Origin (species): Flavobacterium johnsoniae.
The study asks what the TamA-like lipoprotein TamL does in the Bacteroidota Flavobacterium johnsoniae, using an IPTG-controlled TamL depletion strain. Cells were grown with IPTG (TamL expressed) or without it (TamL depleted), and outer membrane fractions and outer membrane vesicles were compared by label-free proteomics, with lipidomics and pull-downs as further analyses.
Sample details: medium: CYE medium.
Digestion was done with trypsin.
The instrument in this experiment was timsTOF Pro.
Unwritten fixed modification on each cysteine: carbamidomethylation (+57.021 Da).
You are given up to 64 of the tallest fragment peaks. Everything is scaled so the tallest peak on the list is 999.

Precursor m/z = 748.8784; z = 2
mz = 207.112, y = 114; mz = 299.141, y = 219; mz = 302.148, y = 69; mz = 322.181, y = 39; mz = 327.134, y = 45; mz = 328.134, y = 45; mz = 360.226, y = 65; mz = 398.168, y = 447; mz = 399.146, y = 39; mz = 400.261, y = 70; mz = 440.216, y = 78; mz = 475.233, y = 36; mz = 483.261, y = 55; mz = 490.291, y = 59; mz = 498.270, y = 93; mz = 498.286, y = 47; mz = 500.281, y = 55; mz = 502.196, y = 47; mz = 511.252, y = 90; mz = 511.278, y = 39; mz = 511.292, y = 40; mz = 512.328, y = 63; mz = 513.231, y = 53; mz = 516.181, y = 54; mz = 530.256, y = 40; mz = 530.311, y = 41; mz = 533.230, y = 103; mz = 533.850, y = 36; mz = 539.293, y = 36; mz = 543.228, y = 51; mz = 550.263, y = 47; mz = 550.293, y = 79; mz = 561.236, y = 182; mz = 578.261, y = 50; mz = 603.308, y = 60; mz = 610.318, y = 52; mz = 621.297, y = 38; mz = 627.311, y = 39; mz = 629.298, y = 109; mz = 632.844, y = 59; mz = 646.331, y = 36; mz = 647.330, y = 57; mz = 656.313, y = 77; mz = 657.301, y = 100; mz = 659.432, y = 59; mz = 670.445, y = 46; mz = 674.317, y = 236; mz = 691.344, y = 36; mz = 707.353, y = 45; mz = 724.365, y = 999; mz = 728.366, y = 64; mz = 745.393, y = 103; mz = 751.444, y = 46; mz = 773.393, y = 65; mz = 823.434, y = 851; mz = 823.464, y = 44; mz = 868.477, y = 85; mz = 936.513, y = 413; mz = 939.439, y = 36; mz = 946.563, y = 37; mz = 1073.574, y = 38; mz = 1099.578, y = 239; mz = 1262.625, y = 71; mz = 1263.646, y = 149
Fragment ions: 207.112 (a2), 327.134 (internal-YY), 398.168 (b3), 440.216 (internal-YYL), 498.270 (y4), 543.228 (b4-H2O), 550.293 (y9 2+), 561.236 (b4), 578.261 (internal-PEGFF), 627.311 (y5), 656.313 (b5-H2O), 674.317 (b5), 724.365 (y6), 745.393 (a6), 773.393 (b6), 823.434 (y7), 936.513 (y8), 1099.578 (y9)
Rank 1: SFYYLVPEGFFK - 0.99
Molecular formula: C77H101N13O18
Share of listed intensity explained: 60%
Cleavages seen: 6 of 11
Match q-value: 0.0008
Stretches of unproven order: S1-Y3, G9-K12